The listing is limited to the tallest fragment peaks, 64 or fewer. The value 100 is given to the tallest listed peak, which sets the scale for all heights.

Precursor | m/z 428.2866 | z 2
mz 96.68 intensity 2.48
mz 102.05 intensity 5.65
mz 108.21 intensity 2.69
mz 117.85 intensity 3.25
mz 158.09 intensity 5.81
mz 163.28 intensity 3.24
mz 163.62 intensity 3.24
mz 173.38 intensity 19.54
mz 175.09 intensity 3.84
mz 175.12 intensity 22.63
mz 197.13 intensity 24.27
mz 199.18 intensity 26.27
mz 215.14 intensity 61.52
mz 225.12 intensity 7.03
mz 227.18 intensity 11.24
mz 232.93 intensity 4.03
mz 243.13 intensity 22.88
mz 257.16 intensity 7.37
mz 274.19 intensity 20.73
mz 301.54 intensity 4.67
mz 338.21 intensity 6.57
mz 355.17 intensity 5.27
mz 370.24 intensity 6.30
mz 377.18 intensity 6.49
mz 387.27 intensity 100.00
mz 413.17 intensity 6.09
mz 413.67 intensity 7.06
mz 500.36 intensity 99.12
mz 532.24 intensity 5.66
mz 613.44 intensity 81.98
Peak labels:
102.05: a1
158.09: y1-NH3
175.12: y1
199.18: int. LL-CO
215.14: a2
225.12: b2-H2O
227.18: int. LL
243.13: b2
257.16: y2-NH3
274.19: y2
338.21: b3-H2O
370.24: y3-NH3
387.27: y3
500.36: y4
613.44: y5
Assignment: ELLIIVR
Est. probability: 99%
Elemental formula: C40H74N10O10
Calculated monoisotopic mass: 854.5589 Da
Explained intensity: 83%
Bonds covered: 5 of 6
From protein: RNA polymerase sigma factor (hrdB, A0A0D8FVI3)
Residues: 61-67

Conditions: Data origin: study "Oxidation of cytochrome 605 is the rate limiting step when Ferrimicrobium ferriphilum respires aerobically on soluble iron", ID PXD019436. Species sampled: Ferrimicrobium acidiphilum DSM 19497. The sample: strain: DSM 19497; material: cells. Proteins were digested with trypsin. Which instrument and fragmentation? Orbitrap Fusion and HCD.